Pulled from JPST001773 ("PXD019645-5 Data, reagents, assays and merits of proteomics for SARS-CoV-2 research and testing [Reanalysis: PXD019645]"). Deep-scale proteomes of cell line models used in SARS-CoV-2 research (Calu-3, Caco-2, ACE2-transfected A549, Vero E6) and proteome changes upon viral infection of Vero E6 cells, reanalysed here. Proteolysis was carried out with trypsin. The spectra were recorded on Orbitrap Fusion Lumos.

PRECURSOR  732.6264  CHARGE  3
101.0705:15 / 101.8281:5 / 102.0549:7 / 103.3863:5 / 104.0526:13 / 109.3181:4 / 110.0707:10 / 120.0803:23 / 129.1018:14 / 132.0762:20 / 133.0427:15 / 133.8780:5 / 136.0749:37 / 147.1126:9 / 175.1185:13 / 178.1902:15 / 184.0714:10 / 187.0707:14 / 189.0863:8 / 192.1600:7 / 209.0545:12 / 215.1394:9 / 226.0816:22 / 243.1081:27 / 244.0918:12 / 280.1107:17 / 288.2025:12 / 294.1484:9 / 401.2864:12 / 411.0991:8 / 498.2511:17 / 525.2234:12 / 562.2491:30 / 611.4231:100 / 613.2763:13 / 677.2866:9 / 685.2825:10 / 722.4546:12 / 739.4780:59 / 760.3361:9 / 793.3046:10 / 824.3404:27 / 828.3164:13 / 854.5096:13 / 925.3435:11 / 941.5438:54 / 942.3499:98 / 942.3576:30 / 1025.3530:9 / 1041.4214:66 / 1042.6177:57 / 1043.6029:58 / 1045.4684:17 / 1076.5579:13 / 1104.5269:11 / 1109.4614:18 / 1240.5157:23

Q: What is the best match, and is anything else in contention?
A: NQC(+57.02)FGGEYMGEVFDHMM(+15.99)K
Chance of being right: 90%
Also possible: NQC(+57.02)FGGEYMGEVFDHM(+15.99)MK [5%]

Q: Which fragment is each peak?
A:
147.1126  y1
294.1484  y2
562.2491  y4
677.2866  y5
824.3404  y6
1109.4614  y9
1240.5157  y10
1041.4214  y17^2+
243.1081  b2
793.3046  b7
129.1018  y1-18
498.2511  y4-64
613.2763  y5-64
226.0816  b2-17
244.0918  int(GGE)
101.0705  Imm-Q
102.0549  Imm-E
104.0526  Imm-M
110.0707  Imm-H
120.0803  Imm-F
133.0427  Imm-C(cam)
136.0749  Imm-Y